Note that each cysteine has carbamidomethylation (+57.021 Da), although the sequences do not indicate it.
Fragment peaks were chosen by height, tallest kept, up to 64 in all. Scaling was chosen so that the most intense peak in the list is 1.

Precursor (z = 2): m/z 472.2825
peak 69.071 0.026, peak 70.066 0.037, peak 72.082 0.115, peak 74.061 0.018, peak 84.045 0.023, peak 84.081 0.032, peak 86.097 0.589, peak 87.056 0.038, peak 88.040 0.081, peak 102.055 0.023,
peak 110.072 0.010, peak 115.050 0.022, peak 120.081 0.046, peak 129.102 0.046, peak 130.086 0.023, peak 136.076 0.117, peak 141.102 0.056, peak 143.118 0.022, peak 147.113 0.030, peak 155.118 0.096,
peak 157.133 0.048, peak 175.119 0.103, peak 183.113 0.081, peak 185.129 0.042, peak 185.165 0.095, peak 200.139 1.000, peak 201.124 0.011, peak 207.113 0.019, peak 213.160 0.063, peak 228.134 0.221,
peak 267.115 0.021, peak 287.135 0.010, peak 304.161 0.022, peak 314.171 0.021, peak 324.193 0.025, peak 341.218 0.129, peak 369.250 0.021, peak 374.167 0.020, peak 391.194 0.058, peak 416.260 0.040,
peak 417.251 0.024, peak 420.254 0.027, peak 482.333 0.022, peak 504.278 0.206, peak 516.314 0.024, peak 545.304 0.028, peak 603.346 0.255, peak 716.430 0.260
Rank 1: NILVLSER
Reliability: 99%
Lower-ranked matches: none
Molecular formula: C41H74N12O13
Monoisotopic mass: 942.5498 Da
Error: +0.7 ppm
Explained intensity: 77%
Bonds covered: 6 of 7
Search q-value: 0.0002
Stretches of unproven order: N1-I2
Peak assignments: 175.119 y1 | 304.161 y2 | 391.194 y3 | 504.278 y4 | 603.346 y5 | 716.430 y6 | 228.134 b2 | 341.218 b3 | 287.135 y2-17 | 374.167 y3-17 | 324.193 b3-17 | 87.056 a1 | 200.139 a2 | 183.113 internal LS-18 | 185.165 internal LV-28 | 201.124 internal LS | 213.160 internal LV | 72.082 V immonium | 84.045 E-18 immonium | 86.097 L/I immonium | 102.055 E immonium

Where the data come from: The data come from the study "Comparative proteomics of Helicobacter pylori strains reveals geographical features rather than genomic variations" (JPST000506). Conditions of this sample: organism: Helicobacter pylori. Digestion was done with trypsin.